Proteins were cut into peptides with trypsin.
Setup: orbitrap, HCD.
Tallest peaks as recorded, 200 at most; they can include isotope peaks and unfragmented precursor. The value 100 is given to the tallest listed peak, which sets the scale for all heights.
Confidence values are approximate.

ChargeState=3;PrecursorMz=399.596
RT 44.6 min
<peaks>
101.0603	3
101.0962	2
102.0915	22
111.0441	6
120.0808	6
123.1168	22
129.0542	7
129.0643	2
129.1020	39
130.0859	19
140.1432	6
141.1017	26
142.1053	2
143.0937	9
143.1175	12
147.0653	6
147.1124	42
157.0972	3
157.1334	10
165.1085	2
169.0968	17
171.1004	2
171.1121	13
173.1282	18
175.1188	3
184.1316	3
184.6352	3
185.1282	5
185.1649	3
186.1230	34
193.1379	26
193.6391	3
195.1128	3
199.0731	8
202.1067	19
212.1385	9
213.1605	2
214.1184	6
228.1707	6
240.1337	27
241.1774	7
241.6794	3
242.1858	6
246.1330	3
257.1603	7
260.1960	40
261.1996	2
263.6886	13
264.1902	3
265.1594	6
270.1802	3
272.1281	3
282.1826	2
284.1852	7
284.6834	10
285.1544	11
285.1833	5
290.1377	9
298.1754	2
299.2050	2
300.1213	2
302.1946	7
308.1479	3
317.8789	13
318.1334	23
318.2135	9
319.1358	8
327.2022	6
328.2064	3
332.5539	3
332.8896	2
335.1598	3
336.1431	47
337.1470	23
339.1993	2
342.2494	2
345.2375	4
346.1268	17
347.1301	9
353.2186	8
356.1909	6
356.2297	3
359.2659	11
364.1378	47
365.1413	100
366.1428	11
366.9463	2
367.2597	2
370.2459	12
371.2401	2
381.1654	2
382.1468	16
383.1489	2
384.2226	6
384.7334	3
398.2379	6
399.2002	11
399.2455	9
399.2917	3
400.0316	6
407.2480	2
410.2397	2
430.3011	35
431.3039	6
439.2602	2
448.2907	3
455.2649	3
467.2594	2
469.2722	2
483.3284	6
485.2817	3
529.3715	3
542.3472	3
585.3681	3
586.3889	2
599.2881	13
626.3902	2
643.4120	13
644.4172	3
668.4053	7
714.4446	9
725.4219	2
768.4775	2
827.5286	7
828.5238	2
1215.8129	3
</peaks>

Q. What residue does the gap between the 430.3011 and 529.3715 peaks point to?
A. With a residue mass of 99.0684, valine (V) matches the gap of 99.0704.

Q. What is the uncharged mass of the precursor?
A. 1195.766 Da, found by subtracting 1.00728 from the m/z and multiplying the difference by 3.

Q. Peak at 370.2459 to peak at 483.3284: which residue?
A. The separation is 113.0825, consistent with leucine or isoleucine (L/I) at residue mass 113.0841.

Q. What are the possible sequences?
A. LAK[+57.0215]LAGGVAVIK
Certainty: strong, 90%
Other possibilities: none in contention

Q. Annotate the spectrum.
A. 129.1020 = y1-H2O, 130.0859 = y1-NH3, 147.1124 = y1, 157.1334 = a2, 185.1282 = b2, 214.1184 = int(GGV), 242.1858 = y2-H2O, 260.1960 = y2, 261.1996 = y2 iso1, 270.1802 = int(VAV), 285.1544 = int(AGGV), 327.2022 = int(GVAV), 342.2494 = a3, 353.2186 = b3-NH3, 359.2659 = y3, 370.2459 = b3, 430.3011 = y4, 431.3039 = y4 iso1, 483.3284 = b4, 529.3715 = y5, 542.3472 = y11++, 586.3889 = y6, 626.3902 = y7-NH3, 643.4120 = y7, 644.4172 = y7 iso1, 668.4053 = b7, 714.4446 = y8, 827.5286 = y9

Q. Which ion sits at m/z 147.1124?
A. m/z 147.1124 is identified as y1, representing the last residue (K), charge 1+.

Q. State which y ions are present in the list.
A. y1, y2, y3, y4, y5, y6, y7, y8, y9 and y11.